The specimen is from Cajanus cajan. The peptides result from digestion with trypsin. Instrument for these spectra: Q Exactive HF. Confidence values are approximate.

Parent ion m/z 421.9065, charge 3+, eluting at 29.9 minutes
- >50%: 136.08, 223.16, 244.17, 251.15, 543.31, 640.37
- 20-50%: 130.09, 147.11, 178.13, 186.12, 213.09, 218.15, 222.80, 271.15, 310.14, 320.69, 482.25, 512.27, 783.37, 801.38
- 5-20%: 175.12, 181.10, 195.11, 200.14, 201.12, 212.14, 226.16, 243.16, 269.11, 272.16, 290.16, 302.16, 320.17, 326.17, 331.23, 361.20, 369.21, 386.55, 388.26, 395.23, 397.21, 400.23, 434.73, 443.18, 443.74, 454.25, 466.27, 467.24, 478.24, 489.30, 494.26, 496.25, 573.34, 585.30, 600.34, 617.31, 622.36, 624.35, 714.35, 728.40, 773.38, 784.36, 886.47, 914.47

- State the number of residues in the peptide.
  Number of residues: 12.

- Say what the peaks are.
  223.16 = a2; 640.37 = y6; 251.15 = b2; 543.31 = y5; 147.11 = y1; 130.09 = y1-NH3; 310.14 = int. PPD; 213.09 = int. PD; 218.15 = y2; 186.12 = int. GK; 320.69 = y6^2+; 326.17 = int. PDI; 331.23 = y3; 226.16 = int. KP; 494.26 = int. PPDIA; 195.11 = int. PP; 496.25 = b5; 622.36 = y6-H2O; 624.35 = b6; 272.16 = y5^2+; 397.21 = int. PDIA; 361.20 = b7^2+; 201.12 = y2-NH3; 200.14 = y2-H2O; 320.17 = b3-H2O; 467.24 = b9^2+; 478.24 = b5-H2O

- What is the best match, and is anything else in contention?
  HISTGKPPDIAK
How sure: 99%

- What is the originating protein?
  Uridine kinase C227.14 family (KK1_000991, A0A151SJ88), residues 398 to 409.

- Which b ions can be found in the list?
  b2, b5, b6, b7 and b9.

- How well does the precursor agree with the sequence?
  m/z (calc) = 421.9067; error = -0.5 ppm.

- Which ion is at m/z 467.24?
  m/z 467.24 is assigned as b9^2+, that is, the first 9 residues (HISTGKPPD), charge 2+.